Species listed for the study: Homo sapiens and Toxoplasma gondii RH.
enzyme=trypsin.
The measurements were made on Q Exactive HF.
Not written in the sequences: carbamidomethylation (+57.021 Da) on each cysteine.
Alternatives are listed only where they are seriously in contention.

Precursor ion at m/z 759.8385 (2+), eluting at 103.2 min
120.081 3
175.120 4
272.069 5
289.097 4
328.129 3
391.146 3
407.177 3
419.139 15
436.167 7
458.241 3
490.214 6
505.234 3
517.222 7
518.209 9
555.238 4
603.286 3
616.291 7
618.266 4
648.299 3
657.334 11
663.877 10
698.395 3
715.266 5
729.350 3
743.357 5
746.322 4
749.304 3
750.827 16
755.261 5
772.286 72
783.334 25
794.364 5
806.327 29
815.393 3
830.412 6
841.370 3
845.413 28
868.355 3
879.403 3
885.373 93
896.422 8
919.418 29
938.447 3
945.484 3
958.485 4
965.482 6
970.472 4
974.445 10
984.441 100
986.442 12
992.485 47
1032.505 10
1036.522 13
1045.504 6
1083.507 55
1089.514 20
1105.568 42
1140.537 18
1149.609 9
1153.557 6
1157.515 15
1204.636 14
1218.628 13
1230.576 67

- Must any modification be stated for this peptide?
  No, none to report.

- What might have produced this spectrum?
  #1 QCFVVLGCGCYR | high

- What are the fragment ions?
  - 120.081: imm F
- 175.120: y(1)
- 272.069: b(2)-NH3
- 289.097: b(2)
- 407.177: internal CFV
- 419.139: b(3)-NH3
- 436.167: b(3)
- 517.222: b(4)-H2O
- 518.209: b(4)-NH3
- 555.238: y(4)
- 616.291: b(5)-H2O
- 715.266: y(5)
- 750.827: p-H2O++
- 755.261: y(6)-NH3
- 772.286: y(6)
- 868.355: y(7)-NH3
- 885.373: y(7)
- 984.441: y(8)
- 1083.507: y(9)
- 1230.576: y(10)
Likely interfering peptide: GMDQGLLGMCPGER, charge 2, m/z 760.84; its peaks: y(5) 618.266, y(6) 749.304, y(7) 806.327, y(8) 919.418, y(9) 1032.505, y(10) 1089.514